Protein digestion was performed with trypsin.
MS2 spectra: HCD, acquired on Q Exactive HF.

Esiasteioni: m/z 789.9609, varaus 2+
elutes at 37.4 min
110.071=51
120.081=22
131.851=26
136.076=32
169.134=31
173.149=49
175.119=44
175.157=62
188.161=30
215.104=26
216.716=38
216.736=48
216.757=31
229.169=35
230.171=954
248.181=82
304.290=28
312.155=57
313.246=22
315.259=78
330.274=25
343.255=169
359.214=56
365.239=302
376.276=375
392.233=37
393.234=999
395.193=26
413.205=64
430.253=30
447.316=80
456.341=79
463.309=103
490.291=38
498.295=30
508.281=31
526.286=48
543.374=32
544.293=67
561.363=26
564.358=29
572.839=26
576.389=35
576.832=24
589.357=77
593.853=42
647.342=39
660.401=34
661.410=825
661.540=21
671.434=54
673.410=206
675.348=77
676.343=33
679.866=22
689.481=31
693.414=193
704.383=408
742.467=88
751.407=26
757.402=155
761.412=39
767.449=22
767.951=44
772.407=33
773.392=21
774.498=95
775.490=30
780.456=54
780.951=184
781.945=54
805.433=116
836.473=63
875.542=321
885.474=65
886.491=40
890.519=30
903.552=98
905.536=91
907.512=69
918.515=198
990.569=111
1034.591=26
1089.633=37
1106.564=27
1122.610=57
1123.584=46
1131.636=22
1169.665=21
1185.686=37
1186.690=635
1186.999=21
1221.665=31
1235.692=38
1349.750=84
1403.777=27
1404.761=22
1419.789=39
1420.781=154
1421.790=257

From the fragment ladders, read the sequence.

At charge 2+, a precursor m/z of 789.9609 gives a neutral mass of 1577.907 Da.

We read the y series from the C-terminus, starting from water plus a proton (19.018):
y1 376.276: +357.258 = K(+229.16)
y2 463.309: +87.033 = S
y3 564.358: +101.049 = T
y4 661.410: +97.052 = P
y5 774.498: +113.088 = L/I
y6 875.542: +101.044 = T
y7 990.569: +115.027 = D
y8 1089.633: +99.064 = V
y9 1186.690: +97.057 = P
From the last y ion up to MH+: 392.22 = Y with the terminal +229.16

b ladder from the N-terminus, baseline proton = 1.007:
b1 393.234: +392.227 = Y with the terminal +229.16
b2 490.291: +97.057 = P
b3 589.357: +99.066 = V
b4 704.383: +115.026 = D
b5 805.433: +101.050 = T
b6 918.515: +113.082 = L/I

The matching peptide is [TMT6plex]-YPVDTLPTSK[TMT6plex]; 1577.907 Da is its calculated mass. These steps cannot tell L from I.

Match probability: 0.99
Fragment ions: 136.076 [Imm-Y], 215.104 [internal-VD], 230.171 [cleaved tag], 312.155 [internal-PVD], 365.239 [a1], 376.276 [y1], 393.234 [b1], 413.205 [internal-PVDT], 463.309 [y2], 490.291 [b2], 526.286 [internal-PVDTL], 561.363 [a3], 564.358 [y3], 589.357 [b3], 593.853 [y9^2], 661.410 [y4], 704.383 [b4], 774.498 [y5], 780.951 [precursor-H2O^2], 805.433 [b5], 875.542 [y6], 890.519 [a6], 918.515 [b6], 990.569 [y7], 1089.633 [y8], 1169.665 [y9-NH3], 1186.690 [y9]